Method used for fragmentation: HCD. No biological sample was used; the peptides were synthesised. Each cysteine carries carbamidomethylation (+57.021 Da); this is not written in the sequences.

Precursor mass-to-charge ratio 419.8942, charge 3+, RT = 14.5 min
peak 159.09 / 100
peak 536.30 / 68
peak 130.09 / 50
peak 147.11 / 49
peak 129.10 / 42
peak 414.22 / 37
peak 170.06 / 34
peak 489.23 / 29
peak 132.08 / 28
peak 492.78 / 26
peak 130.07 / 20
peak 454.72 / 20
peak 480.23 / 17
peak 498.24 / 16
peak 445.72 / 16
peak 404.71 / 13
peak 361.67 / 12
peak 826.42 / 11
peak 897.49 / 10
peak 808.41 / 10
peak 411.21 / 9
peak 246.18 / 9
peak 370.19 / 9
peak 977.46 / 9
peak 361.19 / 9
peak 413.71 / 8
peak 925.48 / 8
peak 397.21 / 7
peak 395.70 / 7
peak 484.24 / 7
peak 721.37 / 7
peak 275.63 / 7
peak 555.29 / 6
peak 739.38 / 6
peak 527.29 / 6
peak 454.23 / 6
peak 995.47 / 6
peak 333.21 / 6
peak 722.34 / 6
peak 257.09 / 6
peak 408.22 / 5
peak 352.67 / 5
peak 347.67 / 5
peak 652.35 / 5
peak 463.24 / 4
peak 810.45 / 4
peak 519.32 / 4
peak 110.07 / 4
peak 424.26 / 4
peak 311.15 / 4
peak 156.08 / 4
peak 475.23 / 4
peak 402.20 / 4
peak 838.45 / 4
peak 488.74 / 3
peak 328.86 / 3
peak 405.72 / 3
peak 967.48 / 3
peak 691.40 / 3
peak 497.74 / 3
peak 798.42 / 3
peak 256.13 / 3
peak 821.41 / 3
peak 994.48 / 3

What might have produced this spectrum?
WSHRATVSSVK
Probability: 99%

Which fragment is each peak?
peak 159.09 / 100 immonium W
peak 536.30 / 68 y10++
peak 130.09 / 50 y1-NH3+
peak 147.11 / 49 y1+
peak 129.10 / 42 y1-H2O+
peak 414.22 / 37 p-NH3+++
peak 170.06 / 34 none
peak 489.23 / 29 none
peak 132.08 / 28 none
peak 492.78 / 26 y9++
peak 130.07 / 20 none
peak 454.72 / 20 b8-NH3++
peak 480.23 / 17 none
peak 498.24 / 16 b9-NH3++
peak 445.72 / 16 none
peak 404.71 / 13 none
peak 361.67 / 12 b6-NH3++
peak 826.42 / 11 none
peak 897.49 / 10 none
peak 808.41 / 10 none
peak 411.21 / 9 b7-NH3++
peak 246.18 / 9 y2+
peak 370.19 / 9 none
peak 977.46 / 9 none
peak 361.19 / 9 none
peak 413.71 / 8 none
peak 925.48 / 8 none
peak 397.21 / 7 none
peak 395.70 / 7 none
peak 484.24 / 7 none
peak 721.37 / 7 none
peak 275.63 / 7 b4-NH3++
peak 555.29 / 6 none
peak 739.38 / 6 none
peak 527.29 / 6 y10-H2O++
peak 454.23 / 6 b8-H2O++
peak 995.47 / 6 b9-NH3+
peak 333.21 / 6 y3+
peak 722.34 / 6 b6-NH3+
peak 257.09 / 6 none
peak 408.22 / 5 none
peak 352.67 / 5 none
peak 347.67 / 5 none
peak 652.35 / 5 none
peak 463.24 / 4 b8++
peak 810.45 / 4 none
peak 519.32 / 4 y5+
peak 110.07 / 4 immonium H
peak 424.26 / 4 y8++
peak 311.15 / 4 b5-NH3++
peak 156.08 / 4 none
peak 475.23 / 4 none
peak 402.20 / 4 none
peak 838.45 / 4 none
peak 488.74 / 3 none
peak 328.86 / 3 y9+++
peak 405.72 / 3 none
peak 967.48 / 3 none
peak 691.40 / 3 y7+
peak 497.74 / 3 b9-H2O++
peak 798.42 / 3 none
peak 256.13 / 3 none
peak 821.41 / 3 b7-NH3+
peak 994.48 / 3 b9-H2O+